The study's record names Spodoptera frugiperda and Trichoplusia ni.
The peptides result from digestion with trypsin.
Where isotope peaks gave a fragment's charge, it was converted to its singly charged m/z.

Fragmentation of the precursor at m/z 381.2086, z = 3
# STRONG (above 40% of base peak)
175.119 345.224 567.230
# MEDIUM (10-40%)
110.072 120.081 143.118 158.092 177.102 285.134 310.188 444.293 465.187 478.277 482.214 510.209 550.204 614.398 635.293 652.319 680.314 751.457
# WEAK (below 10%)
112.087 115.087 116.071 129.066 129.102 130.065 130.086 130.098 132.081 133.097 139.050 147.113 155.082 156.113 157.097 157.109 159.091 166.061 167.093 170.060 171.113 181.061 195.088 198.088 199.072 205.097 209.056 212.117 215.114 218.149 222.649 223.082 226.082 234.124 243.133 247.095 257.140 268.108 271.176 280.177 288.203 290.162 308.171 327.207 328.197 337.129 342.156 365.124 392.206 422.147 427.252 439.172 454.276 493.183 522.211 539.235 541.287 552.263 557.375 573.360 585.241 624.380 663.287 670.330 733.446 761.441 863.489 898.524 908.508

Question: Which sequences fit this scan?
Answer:
- ENFHGLVGIR [secure]

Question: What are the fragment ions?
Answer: 110.072: Imm-H | 112.087: Imm-R-NH3 | 120.081: Imm-F | 129.102: int VG-CO | 143.118: int GL-CO | 157.097: int VG | 157.109: y_1-H2O | 158.092: y_1-NH3 | 167.093: int HG-CO | 171.113: int GL | 175.119: y_1 | 195.088: int HG | 222.649: y_4^2+ | 226.082: b_2-H2O | 257.140: int FH-CO | 271.176: y_2-NH3 | 285.134: int FH | 288.203: y_2 | 308.171: int HGL | 328.197: y_3-NH3 | 342.156: int FHG | 345.224: y_3 | 444.293: y_4 | 510.209: b_4-H2O | 557.375: y_5 | 567.230: b_5-H2O | 585.241: b_5 | 614.398: y_6 | 680.314: b_6-H2O | 751.457: y_7 | 898.524: y_8

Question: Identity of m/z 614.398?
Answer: The m/z 614.398 peak is y_6, meaning the last 6 residues (GLVGIR), charge 1+.

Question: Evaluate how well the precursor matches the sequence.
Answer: The expected m/z is 381.2086, making the error 0.0 ppm.

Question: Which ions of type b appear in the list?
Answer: b5.